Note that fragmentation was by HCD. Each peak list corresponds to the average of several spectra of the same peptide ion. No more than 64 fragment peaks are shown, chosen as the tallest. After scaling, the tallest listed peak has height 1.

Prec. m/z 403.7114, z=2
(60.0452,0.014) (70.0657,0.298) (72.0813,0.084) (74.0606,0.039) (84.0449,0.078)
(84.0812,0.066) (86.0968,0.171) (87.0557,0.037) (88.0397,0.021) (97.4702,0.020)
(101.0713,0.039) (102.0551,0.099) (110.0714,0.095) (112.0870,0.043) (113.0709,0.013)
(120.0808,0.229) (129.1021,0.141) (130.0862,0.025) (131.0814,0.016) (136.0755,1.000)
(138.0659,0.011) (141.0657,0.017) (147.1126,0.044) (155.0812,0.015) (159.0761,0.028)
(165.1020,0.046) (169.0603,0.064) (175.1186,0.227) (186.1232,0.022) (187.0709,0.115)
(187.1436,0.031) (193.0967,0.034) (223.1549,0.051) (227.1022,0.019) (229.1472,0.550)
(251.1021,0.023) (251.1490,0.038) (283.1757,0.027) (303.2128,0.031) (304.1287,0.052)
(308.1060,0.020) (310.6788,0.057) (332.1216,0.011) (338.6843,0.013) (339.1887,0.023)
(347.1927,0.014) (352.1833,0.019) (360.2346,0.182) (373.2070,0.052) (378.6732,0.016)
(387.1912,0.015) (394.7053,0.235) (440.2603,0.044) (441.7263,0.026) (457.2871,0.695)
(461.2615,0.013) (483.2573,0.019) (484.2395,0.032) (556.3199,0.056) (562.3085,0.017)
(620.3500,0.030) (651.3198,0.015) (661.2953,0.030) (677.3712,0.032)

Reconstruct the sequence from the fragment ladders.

From precursor m/z 403.7114 and charge 2+, the neutral mass comes to 805.408 Da.

Series: y; read from: C-terminus; start: water plus a proton (19.018):
y1 175.1186: +156.1008 = R
y2 303.2128: +128.0942 = K
y3 360.2346: +57.0218 = G
y4 457.2871: +97.0525 = P
y5 620.3500: +163.0629 = Y
y6 677.3712: +57.0212 = G
From the last y ion to the intact peptide (MH+): 129.04 = E

Peptide matched to the spectrum: EGYPGKR, computed mass 805.408 Da.

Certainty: 0.99
Assigned peaks: Imm-Y 136.0755, y4 457.2871, y4²⁺ 229.1472, Imm-P 70.0657, prec-H2O²⁺ 394.7053, y1 175.1186, y3 360.2346, b2 187.0709, a1 102.0551, Imm-E-H2O 84.0449, Imm-K-NH3 84.0812, b2-H2O 169.0603, y5²⁺ 310.6788, y4-NH3 440.2603, Imm-R-NH3 112.0870, y6 677.3712, y2 303.2128, y5 620.3500, a2 159.0761, internal-PGK 283.1757, y6²⁺ 339.1887, internal-GK 186.1232, internal-PG 155.0812, b3-H2O 332.1216